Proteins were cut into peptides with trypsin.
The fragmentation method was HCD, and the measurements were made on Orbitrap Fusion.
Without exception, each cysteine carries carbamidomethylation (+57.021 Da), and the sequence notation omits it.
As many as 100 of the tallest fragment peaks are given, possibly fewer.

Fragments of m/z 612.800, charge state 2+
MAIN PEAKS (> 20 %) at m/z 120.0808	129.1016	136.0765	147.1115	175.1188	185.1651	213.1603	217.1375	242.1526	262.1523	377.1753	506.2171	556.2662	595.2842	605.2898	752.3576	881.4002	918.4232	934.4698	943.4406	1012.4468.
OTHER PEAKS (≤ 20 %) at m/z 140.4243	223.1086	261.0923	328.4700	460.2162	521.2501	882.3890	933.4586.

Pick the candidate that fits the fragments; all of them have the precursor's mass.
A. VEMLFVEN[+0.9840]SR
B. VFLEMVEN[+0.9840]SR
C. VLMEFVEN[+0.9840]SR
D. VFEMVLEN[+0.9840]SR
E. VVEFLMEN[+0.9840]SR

VLMEFVEN[+0.9840]SR, labeled C.

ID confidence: very high, 99%
Labelled peaks: 1012.45 is y8, 262.15 is y2, 213.16 is b2, 185.17 is a2, 881.40 is y7, 752.36 is y6, 605.29 is y5, 175.12 is y1, 377.18 is y3, 120.08 is immonium F, 506.22 is y4, 261.09 is ME internal